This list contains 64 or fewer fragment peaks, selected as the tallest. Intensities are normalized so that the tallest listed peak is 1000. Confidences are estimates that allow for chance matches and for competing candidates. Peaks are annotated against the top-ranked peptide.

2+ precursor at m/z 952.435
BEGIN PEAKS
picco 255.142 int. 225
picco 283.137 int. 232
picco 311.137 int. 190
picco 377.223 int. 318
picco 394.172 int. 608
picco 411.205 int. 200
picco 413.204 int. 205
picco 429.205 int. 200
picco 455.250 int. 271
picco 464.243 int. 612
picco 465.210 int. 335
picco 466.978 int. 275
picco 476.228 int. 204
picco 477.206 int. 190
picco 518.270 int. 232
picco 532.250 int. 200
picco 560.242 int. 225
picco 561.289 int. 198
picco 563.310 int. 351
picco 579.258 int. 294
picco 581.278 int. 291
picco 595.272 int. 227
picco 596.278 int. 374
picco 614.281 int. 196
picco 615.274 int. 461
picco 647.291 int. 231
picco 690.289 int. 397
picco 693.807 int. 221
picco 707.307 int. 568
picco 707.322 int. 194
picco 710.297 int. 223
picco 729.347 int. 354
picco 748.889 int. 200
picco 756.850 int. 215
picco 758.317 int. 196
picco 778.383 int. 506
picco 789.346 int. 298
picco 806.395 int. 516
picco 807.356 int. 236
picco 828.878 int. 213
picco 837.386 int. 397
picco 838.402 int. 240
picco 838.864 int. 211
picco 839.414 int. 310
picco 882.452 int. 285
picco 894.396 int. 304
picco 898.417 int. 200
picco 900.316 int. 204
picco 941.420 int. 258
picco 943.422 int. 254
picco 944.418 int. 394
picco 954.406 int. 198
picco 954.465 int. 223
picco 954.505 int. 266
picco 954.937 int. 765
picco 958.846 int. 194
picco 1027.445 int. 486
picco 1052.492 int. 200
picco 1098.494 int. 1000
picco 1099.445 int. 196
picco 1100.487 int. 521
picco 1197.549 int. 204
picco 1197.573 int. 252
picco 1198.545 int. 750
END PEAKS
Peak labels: 377.223 (y3) | 1027.445 (y9) | 1098.494 (y10) | 1197.573 (y11) | 837.386 (y15^2) | 394.172 (b3) | 465.210 (b4) | 579.258 (b5) | 707.322 (b6) | 806.395 (b7) | 828.878 (y15-NH3^2) | 690.289 (b6-NH3) | 789.346 (b7-NH3) | 943.422 (p-H2O^2) | 477.206 (internal-YANQ)
Suggested sequence: MVYANQVASDMMVSVMK (almost certain)
PTMs: none
Elemental formula: C80H134N20O25S4
Calculated monoisotopic mass: 1902.8712 Da
Matched intensity: 29%
Backbone bonds with an ion: 8 of 16
Precursor neutral mass: 1902.855 Da
Residues the ladder does not order: M1-V2, S9-S14, V15-K17

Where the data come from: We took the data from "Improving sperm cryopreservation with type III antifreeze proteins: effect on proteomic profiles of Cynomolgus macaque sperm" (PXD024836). Sample conditions: organism: Macaca fascicularis; material: sperm. enzyme=trypsin. Spectra from timsTOF Pro.